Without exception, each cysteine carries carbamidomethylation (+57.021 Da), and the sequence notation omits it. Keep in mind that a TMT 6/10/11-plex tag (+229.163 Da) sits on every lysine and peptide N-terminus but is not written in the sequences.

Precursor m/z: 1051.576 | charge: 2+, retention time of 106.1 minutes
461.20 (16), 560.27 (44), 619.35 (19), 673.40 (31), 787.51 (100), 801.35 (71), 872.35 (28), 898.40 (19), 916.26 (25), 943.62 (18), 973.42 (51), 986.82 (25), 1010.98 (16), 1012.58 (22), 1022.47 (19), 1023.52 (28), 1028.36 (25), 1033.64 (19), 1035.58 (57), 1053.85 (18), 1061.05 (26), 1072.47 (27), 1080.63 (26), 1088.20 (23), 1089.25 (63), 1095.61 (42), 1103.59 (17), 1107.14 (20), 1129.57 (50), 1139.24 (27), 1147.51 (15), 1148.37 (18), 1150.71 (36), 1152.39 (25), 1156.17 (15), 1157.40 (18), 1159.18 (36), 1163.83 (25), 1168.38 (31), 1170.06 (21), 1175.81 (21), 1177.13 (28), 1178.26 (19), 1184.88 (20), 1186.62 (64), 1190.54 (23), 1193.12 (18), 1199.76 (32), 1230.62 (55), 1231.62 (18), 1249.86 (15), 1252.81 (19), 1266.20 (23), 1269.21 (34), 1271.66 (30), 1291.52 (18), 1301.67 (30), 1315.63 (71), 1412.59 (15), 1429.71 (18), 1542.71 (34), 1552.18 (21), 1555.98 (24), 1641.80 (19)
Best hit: CAVLQATGGVEPAGWK, probability 0.99
PTMs: only the fixed ones; Molecular formula: C88[13C]8H154N22[15N]2O26S; Theoretical neutral mass: 2101.1396 Da; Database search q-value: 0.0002; Neutral mass: 2101.137 Da; Residues whose order the peaks leave open: C1-A2, G9-V10, P12-A13, G14-K16
Annotation:
- y5, 787.51
- b5, 801.35
- b11, 1315.63
- b10, 1186.62
- y10, 1230.62
- b7, 973.42
- y9, 1129.57
- b3, 560.27
- y13, 1542.71
- b4, 673.40
- y11, 1301.67
- b6, 872.35
- y8, 1072.47
- y6, 916.26
- b8-18, 1012.58
- y14, 1641.80
- y3, 619.35
- y6-18, 898.40
- y10 iso1, 1231.62
- y12, 1429.71
- b2, 461.20
- b12 or y12-17, 1412.59

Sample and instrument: The biological source of the sample is Homo sapiens. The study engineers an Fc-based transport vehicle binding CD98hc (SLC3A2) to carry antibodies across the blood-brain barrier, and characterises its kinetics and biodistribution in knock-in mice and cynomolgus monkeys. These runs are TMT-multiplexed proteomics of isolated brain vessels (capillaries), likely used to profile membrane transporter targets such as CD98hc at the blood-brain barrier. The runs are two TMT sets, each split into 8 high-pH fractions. The enzyme used for digestion was trypsin. Tandem mass spectra were obtained on Orbitrap Fusion by means of CID fragmentation. Fragment masses are of low resolution, good to about 0.5 m/z.